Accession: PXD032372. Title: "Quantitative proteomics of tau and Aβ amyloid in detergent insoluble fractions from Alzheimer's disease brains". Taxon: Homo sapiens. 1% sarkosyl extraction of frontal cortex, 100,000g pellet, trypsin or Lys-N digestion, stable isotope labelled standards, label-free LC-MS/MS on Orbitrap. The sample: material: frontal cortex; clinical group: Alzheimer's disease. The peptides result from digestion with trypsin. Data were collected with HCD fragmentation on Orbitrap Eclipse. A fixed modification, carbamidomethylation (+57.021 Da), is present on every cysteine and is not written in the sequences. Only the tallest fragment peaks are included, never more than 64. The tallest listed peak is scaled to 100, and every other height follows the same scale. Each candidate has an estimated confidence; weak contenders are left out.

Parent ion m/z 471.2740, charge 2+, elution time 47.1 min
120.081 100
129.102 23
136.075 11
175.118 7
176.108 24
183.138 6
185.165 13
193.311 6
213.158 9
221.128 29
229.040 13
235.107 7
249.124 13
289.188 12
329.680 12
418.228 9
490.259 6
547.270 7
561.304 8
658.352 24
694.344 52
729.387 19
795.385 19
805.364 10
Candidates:
1) LVAPADLSR (prob. 99%)
Error: -0.8 ppm
Bonds covered: 5 of 8
Order taken from the database: L1-V2, D6-S8
Peak annotations:
y_1: 175.118
y_4: 490.259
y_5: 561.304
y_6: 658.352
y_6^2: 329.680
y_7: 729.387
b_2: 213.158
a_2: 185.165
Apparently also in the isolation window: FTFEEAAK [z=2] - b_2 249.124, y_3 289.188, y_4 418.228, y_5 547.270, y_7 795.385